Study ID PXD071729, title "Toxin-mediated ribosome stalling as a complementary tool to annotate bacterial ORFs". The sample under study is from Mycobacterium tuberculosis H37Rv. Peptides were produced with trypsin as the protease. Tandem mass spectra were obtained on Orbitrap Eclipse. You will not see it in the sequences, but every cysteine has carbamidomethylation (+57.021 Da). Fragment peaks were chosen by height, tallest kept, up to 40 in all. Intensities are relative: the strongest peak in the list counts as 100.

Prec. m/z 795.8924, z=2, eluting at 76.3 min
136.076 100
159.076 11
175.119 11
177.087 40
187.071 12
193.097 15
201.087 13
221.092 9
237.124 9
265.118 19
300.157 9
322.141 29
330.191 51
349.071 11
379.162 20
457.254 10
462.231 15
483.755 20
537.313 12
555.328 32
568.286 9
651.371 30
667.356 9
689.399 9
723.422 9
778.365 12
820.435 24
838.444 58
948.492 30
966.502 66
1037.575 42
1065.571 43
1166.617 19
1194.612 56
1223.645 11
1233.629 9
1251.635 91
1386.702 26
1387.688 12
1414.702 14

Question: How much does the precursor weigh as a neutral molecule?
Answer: The expression (m/z − 1.00728) × 2 evaluates to 1589.770 Da.

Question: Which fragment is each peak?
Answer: 177.087 y2+, 201.087 b2+, 300.157 b3+, 555.328 b5+, 723.422 b7+, 838.444 b8+, 966.502 b9+, 483.755 b9++, 1065.571 b10+, 1194.612 b11+, 1251.635 b12+, 1414.702 b13+, 159.076 y2-H2O+, 322.141 y3-H2O+, 379.162 y4-H2O+, 537.313 b5-H2O+, 820.435 b8-H2O+, 948.492 b9-H2O+, 1233.629 b12-H2O+, 1037.575 a10+, 1166.617 a11+, 1223.645 a12+, 1386.702 a13+, 187.071 internal AD, 193.097 internal GY-CO, 221.092 internal GY, 237.124 internal YT-CO, 265.118 internal YT, 136.076 immonium Y

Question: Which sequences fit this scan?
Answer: EAVVRPADQVEGYTG - 99%

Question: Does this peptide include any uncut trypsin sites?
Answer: No missed cleavages.

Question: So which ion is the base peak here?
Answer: The peak at m/z 136.076 belongs to immonium Y, i.e. the immonium ion of tyrosine.

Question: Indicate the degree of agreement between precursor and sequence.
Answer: Compared with the calculated m/z (795.8916), the error amounts to +1.1 ppm.

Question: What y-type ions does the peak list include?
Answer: y2.